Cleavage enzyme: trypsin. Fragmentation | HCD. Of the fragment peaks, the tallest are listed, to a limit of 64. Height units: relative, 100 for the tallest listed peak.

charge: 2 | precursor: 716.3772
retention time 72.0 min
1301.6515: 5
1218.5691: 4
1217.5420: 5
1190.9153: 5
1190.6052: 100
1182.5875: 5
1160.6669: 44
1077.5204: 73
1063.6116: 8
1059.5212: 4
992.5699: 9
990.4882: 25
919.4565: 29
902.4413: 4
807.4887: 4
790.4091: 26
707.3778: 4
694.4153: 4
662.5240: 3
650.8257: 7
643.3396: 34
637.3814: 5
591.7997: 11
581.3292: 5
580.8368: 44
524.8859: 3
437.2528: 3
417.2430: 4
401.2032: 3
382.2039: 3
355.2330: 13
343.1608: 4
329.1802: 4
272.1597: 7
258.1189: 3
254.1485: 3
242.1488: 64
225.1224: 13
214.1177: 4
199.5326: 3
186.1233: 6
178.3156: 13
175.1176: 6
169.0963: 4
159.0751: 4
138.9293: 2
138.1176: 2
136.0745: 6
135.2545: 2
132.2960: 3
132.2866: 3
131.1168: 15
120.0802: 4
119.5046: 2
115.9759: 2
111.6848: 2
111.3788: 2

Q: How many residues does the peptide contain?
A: 12 residues in total.

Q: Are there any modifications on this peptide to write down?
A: No, nothing to report.

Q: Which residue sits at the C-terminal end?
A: Arginine, written R.

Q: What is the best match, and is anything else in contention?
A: {"LQLSAEFPELER": "firm"}

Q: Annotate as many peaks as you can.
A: 120.0802 immonium F, 159.0751 internal SA, 175.1176 y1+, 225.1224 b2-NH3+, 242.1488 b2+, 254.1485 internal LSA-H2O, 272.1597 internal LSA, 329.1802 internal QLS, 355.2330 b3+, 401.2032 internal LSAE, 417.2430 y3+, 643.3396 y5+, 650.8257 y11-H2O++, 707.3778 prec-H2O++, 790.4091 y6+, 919.4565 y7+, 990.4882 y8+, 1077.5204 y9+, 1190.6052 y10+